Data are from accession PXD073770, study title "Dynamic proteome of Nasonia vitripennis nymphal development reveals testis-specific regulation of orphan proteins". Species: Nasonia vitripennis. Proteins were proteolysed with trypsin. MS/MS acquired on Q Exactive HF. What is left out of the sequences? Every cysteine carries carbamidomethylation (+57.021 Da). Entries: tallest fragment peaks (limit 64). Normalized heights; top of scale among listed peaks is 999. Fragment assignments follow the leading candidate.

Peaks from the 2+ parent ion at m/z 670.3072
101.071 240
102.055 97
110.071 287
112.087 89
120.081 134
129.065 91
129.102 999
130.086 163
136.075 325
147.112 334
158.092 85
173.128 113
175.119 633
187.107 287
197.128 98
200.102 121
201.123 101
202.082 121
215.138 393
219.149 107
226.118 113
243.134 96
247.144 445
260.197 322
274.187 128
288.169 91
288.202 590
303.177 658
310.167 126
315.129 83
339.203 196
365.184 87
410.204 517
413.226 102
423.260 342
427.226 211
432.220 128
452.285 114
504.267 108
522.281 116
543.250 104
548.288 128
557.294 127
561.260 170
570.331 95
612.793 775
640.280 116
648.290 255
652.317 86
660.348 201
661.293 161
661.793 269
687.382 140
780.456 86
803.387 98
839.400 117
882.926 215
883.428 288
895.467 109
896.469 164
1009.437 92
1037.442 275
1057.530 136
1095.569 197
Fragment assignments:
- 175.119: y1
- 303.177: y2
- 432.220: y3
- 561.260: y4
- 803.387: y6
- 1037.442: b9
- 158.092: y1-17
- 543.250: y4-18
- 1009.437: a9
- 661.793: precursor-17(2+)
- 101.071: imm Q
- 102.055: imm E
- 112.087: imm R-17
Top hit: DVQTALEEEQR with a sodium ion in place of a proton (+21.982 Da); the site is not settled (confidence 90%)
Measured neutral mass: 1338.600 Da